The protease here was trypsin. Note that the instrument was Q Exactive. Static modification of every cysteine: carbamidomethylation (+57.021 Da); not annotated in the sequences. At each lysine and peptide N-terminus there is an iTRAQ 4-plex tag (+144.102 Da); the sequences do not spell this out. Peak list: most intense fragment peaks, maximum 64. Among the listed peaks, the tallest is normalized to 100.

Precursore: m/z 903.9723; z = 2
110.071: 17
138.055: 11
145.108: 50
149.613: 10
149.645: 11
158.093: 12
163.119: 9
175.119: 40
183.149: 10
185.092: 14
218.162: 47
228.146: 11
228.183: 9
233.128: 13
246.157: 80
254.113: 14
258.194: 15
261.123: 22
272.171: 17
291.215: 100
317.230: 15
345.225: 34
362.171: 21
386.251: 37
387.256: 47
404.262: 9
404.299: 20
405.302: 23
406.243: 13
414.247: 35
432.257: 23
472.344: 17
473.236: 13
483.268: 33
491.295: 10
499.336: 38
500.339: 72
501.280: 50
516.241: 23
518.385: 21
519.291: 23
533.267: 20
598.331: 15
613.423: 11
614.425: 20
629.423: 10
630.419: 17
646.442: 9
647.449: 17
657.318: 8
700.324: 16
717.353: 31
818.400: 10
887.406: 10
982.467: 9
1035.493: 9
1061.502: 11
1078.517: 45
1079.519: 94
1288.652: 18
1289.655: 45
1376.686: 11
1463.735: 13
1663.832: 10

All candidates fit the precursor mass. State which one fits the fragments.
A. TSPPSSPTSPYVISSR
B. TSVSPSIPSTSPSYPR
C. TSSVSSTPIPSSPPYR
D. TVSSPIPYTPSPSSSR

D.

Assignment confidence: firm
Marked peaks: intact tag at 145.108, y1-NH3 at 158.093, y1 at 175.119, a1 at 218.162, b1 at 246.157, a2 at 317.230, b2 at 345.225, internal PYT at 362.171, a3 at 404.262, b3-H2O at 414.247, b3 at 432.257, a4 at 491.295, b4-H2O at 501.280, y5-NH3 at 516.241, b4 at 519.291, y5 at 533.267, b5-H2O at 598.331, y7-NH3 at 700.324, y7 at 717.353, y8 at 818.400, y10 at 1078.517, y12 at 1288.652